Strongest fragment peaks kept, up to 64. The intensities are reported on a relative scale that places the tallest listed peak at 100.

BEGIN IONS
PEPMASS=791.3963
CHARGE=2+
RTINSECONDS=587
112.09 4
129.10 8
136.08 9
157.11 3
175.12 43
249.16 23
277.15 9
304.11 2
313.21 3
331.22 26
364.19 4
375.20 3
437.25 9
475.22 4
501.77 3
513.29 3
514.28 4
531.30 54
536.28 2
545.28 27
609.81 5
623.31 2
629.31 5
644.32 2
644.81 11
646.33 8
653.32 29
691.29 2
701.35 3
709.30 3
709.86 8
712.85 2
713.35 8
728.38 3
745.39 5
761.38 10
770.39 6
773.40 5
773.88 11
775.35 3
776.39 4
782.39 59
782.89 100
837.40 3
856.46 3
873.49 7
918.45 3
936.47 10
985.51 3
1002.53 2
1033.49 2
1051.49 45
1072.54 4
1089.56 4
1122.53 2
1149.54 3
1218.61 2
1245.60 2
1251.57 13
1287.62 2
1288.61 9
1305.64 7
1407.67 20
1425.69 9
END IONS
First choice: YISESEKVDAERR
Confidence: confident
Modifications: none; Calculated monoisotopic mass: 1580.7794 Da; Precursor mass error: -0.9 ppm; Bonds covered: 12 of 12; Protein's organism: Akkermansia muciniphila; Observed mass: 1580.778 Da; Order taken from the database: none
Assigned peaks: 112.09 -> imm(R-NH3), 136.08 -> imm(Y), 157.11 -> y1-H2O, 175.12 -> y1, 249.16 -> a2, 277.15 -> b2, 304.11 -> int(SES), 313.21 -> y2-H2O, 331.22 -> y2, 364.19 -> b3, 437.25 -> y7++, 475.22 -> b4-H2O, 501.77 -> y8++, 513.29 -> y4-H2O, 514.28 -> y4-NH3, 531.30 -> y4, 536.28 -> y9-H2O++, 545.28 -> y9++, 609.81 -> y10++, 629.31 -> y5-NH3, 644.32 -> y11-H2O++, 644.81 -> y11-NH3++, 646.33 -> y5, 653.32 -> y11++, 691.29 -> b6-H2O, 701.35 -> y12-NH3++, 709.30 -> b6, 709.86 -> y12++, 745.39 -> y6, 782.39 -> precursor-H2O++, 782.89 -> precursor-NH3++, 837.40 -> b7, 856.46 -> y7-NH3, 873.49 -> y7, 918.45 -> b8-H2O, 936.47 -> b8, 985.51 -> y8-NH3, 1002.53 -> y8, 1033.49 -> b9-H2O, 1051.49 -> b9, 1072.54 -> y9-NH3, 1089.56 -> y9, 1122.53 -> b10, 1218.61 -> y10, 1251.57 -> b11, 1287.62 -> y11-H2O, 1288.61 -> y11-NH3, 1305.64 -> y11, 1407.67 -> b12

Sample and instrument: The sample is from Akkermansia muciniphila ATCC BAA-835. Recorded for this sample: strain: MucT (ATCC BAA-835); material: cells; medium: basal medium; treatment: vehicle control; time: 21 h. Digestion enzyme: trypsin. Instrument and fragmentation method: Orbitrap Exploris 480, HCD.